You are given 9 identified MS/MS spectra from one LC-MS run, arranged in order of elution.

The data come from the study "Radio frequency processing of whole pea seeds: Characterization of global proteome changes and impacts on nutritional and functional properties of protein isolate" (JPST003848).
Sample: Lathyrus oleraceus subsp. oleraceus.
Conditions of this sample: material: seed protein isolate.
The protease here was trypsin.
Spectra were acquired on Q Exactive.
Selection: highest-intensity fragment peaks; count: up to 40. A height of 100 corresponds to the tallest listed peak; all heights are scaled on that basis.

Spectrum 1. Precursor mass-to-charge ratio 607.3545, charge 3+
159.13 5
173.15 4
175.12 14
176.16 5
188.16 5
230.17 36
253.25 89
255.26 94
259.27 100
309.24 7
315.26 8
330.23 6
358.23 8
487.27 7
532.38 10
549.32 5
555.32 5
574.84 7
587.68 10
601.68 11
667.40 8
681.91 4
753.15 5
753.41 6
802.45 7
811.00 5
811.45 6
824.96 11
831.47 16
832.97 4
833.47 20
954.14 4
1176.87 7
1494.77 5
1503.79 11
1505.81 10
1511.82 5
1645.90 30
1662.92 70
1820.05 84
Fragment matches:
  175.12 y1
  532.38 y2
  667.40 y7++
  358.23 b1
  487.27 b2
  330.23 a1
  601.68 p-NH3+++
  1820.05 p
  230.17 cleaved tag
Potential peptides: {"(tmt)-QEGEK(tmt)EEK(tmt)R": 0.90}
Chemical formula: C69[13C]12H137N18[15N]3O25
Error: +0.5 ppm
Precursor neutral mass: 1819.042 Da

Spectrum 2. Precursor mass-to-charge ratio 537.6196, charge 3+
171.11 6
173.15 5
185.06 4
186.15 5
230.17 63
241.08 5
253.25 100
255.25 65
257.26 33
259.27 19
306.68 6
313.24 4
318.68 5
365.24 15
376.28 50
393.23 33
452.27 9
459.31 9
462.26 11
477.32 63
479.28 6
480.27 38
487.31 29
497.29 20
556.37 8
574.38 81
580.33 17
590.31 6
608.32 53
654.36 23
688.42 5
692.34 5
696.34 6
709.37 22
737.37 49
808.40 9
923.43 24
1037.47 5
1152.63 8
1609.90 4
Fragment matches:
  376.28 y1
  477.32 y2
  574.38 y3
  688.42 y4
  393.23 b1
  480.27 b2
  608.32 b3
  737.37 b4
  808.40 b5
  923.43 b6
  1037.47 b7
  459.31 y2-H2O
  556.37 y3-H2O
  462.26 b2-H2O
  590.31 b3-H2O
  365.24 a1
  452.27 a2
  580.33 a3
  709.37 a4
  230.17 cleaved tag
Potential peptides: {"(tmt)-YSQEADNPTK(tmt)": 0.99}
Chemical formula: C64[13C]8H113N15[15N]2O24
Error: +1.0 ppm
Organism: Pisum sativum
Precursor neutral mass: 1609.837 Da

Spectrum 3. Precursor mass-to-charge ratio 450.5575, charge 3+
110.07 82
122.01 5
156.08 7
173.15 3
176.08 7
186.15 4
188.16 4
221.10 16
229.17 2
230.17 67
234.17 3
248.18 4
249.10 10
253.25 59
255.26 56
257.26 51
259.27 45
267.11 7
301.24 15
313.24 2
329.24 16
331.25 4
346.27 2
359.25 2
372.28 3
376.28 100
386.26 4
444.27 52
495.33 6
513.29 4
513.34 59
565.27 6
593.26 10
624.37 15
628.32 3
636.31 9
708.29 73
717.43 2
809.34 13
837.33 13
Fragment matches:
  376.28 y1
  513.34 y2
  329.24 b1
  444.27 b2
  593.26 b3
  708.29 b4
  837.33 b5
  359.25 y1-NH3
  624.37 y3-H2O
  301.24 a1
  565.27 a3
  809.34 a5
  249.10 int. EH-H2O
  267.11 int. EH
  110.07 imm(H)
  230.17 cleaved tag
Potential peptides: {"[+229.1629]-VDC[+45.9877]DEHK[+229.1629]": 0.90}
Organism: Pisum sativum
Precursor neutral mass: 1348.651 Da

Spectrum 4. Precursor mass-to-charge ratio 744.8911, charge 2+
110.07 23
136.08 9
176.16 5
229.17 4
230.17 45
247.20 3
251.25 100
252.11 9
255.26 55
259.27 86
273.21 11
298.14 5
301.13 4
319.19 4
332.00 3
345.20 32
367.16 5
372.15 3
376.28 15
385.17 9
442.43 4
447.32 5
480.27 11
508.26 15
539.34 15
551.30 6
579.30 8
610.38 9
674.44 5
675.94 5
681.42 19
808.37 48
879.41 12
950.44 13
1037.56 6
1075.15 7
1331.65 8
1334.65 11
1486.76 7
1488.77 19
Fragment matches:
  376.28 y1
  539.34 y2
  610.38 y3
  681.42 y4
  345.20 b1
  508.26 b2
  579.30 b3
  808.37 b5
  879.41 b6
  950.44 b7
  480.27 a2
  551.30 a3
  1488.77 p
  372.15 int. ANDA
  136.08 imm(Y)
  230.17 cleaved tag
Potential peptides: {"(tmt)-DYANDAAYK(tmt)": 0.99}
Chemical formula: C61[13C]8H103N13[15N]2O21
Error: +1.0 ppm
Organism: Pisum sativum
Precursor neutral mass: 1487.768 Da

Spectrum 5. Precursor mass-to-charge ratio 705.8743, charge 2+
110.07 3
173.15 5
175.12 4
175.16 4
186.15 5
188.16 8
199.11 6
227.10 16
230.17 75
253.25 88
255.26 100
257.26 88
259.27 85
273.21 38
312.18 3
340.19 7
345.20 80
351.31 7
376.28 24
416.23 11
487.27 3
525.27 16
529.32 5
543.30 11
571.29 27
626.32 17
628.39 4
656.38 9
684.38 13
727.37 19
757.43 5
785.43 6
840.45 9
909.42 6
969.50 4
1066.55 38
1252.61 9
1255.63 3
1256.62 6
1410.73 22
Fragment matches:
  376.28 y1
  525.27 y2
  626.32 y3
  727.37 y4
  840.45 y5
  969.50 y6
  1066.55 y7
  345.20 b1
  571.29 b3
  684.38 b4
  785.43 b5
  543.30 a3
  656.38 a4
  757.43 a5
  1410.73 p
  340.19 int. PEL
  230.17 cleaved tag
Potential peptides: {"[+229.1629]-DPELTTC[+45.9877]K[+229.1629]": 0.90}
Organism: Pisum sativum
Precursor neutral mass: 1409.734 Da

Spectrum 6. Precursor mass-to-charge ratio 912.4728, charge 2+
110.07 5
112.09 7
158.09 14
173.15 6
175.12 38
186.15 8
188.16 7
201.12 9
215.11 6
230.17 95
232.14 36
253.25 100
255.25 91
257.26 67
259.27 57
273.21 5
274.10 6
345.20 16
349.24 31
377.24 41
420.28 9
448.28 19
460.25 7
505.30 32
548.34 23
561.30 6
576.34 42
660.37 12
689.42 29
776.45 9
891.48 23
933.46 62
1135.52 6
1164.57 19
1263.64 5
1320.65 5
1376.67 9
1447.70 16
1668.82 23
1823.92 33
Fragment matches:
  175.12 y1
  232.14 y2
  460.25 y4
  561.30 y5
  660.37 y6
  933.46 y9
  1135.52 y11
  1376.67 y14
  1447.70 y15
  377.24 b1
  448.28 b2
  505.30 b3
  576.34 b4
  689.42 b5
  776.45 b6
  891.48 b7
  1164.57 b10
  1263.64 b11
  158.09 y1-NH3
  215.11 y2-NH3
  349.24 a1
  420.28 a2
  548.34 a4
  201.12 int. IS
  274.10 int. SGE
  112.09 imm(R-NH3)
  230.17 cleaved tag
Potential peptides: {"(tmt)-FAGAISDSGEVTVEGR": 0.99}
Chemical formula: C75[13C]4H127N20[15N]O28
Error: +2.5 ppm
Precursor neutral mass: 1822.931 Da

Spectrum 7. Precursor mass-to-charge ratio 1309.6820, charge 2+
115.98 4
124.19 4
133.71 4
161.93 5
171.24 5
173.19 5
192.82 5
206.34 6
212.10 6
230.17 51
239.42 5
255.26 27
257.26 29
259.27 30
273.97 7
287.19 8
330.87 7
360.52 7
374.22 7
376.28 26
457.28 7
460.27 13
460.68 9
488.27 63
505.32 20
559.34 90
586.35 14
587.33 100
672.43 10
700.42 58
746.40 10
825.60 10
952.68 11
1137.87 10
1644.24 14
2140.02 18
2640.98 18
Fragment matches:
  376.28 y1
  505.32 y2
  287.19 b1
  374.22 b2
  488.27 b3
  587.33 b4
  700.42 b5
  460.27 a3
  559.34 a4
  672.43 a5
  212.10 int. PN
  230.17 cleaved tag
Potential peptides: {"(tmt)-GSNVIPNSDETETVENVVEK(tmt)": 0.90}
Chemical formula: C105[13C]8H186N26[15N]2O42
Error: +0.2 ppm
Organism: Pisum sativum
Precursor neutral mass: 2617.349 Da

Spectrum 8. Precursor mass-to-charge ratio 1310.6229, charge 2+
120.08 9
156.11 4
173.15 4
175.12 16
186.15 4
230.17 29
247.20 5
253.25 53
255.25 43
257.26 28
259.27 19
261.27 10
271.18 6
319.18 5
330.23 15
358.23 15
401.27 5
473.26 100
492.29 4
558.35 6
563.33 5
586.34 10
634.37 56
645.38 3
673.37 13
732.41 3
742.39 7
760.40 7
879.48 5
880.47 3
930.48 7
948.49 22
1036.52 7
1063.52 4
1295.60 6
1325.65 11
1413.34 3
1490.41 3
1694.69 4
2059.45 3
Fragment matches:
  175.12 y1
  492.29 y4
  563.33 y5
  634.37 y6
  948.49 y9
  1063.52 y10
  1325.65 y12
  358.23 b1
  473.26 b2
  586.34 b3
  673.37 b4
  760.40 b5
  1036.52 b7
  1295.60 b10
  271.18 y2-NH3
  930.48 y9-H2O
  742.39 b5-H2O
  330.23 a1
  558.35 a3
  645.38 a4
  732.41 a5
  120.08 imm(F)
  230.17 cleaved tag
Potential peptides: {"(tmt)-QDISSFEGSDVYDQADAAGFIR": 0.99}
Chemical formula: C111[13C]4H171N28[15N]O41
Error: +0.8 ppm
Precursor neutral mass: 2619.231 Da

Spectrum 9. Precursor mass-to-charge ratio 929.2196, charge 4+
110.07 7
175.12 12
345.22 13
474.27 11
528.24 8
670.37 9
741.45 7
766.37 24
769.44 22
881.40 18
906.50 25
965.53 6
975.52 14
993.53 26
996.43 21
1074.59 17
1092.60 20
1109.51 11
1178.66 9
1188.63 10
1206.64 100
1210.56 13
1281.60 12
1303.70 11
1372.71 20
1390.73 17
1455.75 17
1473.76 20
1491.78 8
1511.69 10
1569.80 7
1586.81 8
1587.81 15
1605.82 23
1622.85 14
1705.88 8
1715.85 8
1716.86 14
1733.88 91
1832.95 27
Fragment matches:
  175.12 y1
  345.22 y3
  474.27 y4
  766.37 y6
  881.40 y7
  996.43 y8
  1109.51 y9
  1210.56 y10
  1281.60 y11
  1511.69 y13
  670.37 b5
  769.44 b6
  906.50 b7
  993.53 b8
  1092.60 b9
  1206.64 b10
  1303.70 b11
  1390.73 b12
  1491.78 b13
  1605.82 b14
  1733.88 b15
  1832.95 b16
  975.52 b8-H2O
  1074.59 b9-H2O
  1188.63 b10-H2O
  1372.71 b12-H2O
  1473.76 b13-H2O
  1587.81 b14-H2O
  1715.85 b15-H2O
  1716.86 b15-NH3
  741.45 a6
  1178.66 a10
  1705.88 a15
  528.24 int. PSTNQ
  110.07 imm(H)
Potential peptides: {"(tmt)-ANGPTVHSVNPSTNQVIASVTEATLDDYEEGLR": 0.99}
Chemical formula: C155[13C]4H254N43[15N]O58
Error: +3.0 ppm
Precursor neutral mass: 3712.849 Da